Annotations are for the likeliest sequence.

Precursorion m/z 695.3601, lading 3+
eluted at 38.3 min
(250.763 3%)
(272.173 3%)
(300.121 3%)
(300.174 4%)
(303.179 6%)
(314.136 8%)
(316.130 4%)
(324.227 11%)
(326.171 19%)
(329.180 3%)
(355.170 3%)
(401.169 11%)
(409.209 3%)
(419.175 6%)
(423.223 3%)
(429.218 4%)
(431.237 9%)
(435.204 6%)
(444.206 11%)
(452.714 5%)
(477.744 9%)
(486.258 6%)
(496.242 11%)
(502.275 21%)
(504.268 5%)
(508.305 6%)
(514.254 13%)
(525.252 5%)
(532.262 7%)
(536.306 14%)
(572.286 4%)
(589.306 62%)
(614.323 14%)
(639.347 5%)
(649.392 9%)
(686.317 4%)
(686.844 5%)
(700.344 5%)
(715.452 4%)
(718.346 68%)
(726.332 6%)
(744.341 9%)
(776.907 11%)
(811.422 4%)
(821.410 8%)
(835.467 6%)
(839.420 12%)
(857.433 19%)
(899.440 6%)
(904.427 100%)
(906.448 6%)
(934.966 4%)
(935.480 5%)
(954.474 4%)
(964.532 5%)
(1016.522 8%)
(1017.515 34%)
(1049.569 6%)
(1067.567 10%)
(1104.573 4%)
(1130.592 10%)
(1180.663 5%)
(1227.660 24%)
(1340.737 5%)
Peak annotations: y2 +QR = 303.179, y3 +Q = 431.237, y4 +A = 502.275, y5 +S = 589.306, y6 +E = 718.346, y7 +W = 904.427, y7++ = 452.714, y8 +L = 1017.515, y9 +L = 1130.592, y10 +P = 1227.660, y10++ = 614.323, y11 +L = 1340.737, y13++ +PD = 776.907, b4 = 419.175, b5 +L = 532.262, b7 +PD = 744.341, b8 +L = 857.433, b9 +P = 954.474, b10 +L = 1067.567, b11 +L = 1180.663, y5-NH3 = 572.286, y6-H2O = 700.344, y7-NH3++ = 444.206, b3-H2O = 314.136, b4-H2O = 401.169, b5-H2O = 514.254, b7-H2O = 726.332, b8-H2O = 839.420, b10-H2O = 1049.569, a5 = 504.268, internal LW = 300.174, internal WE = 316.130, internal LPL = 324.227, internal LPD = 326.171, internal PDLP = 423.223, internal PDLPL = 536.306, internal PLLWE = 639.347, internal PDLPLL = 649.392
Best match: TTESLPDLPLLWESAQQR
Reliability: firm
PTMs: none; Molecular formula: C92H146N24O31; Backbone bonds with an ion: 12 of 17; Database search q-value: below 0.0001; Protein match: Outer membrane efflux protein (MXAN_7436, Q1CVN2); Position in protein: 256-273; Taxon: Myxococcus xanthus; Observed mass: 2083.058 Da

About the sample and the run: In terms of species, the sample is from Myxococcus xanthus DK 1622. The sample: strain: DK1622 background; material: cells. Cleaved with trypsin. The measurements used Orbitrap Exploris 480 as the mass spectrometer and HCD for fragmentation.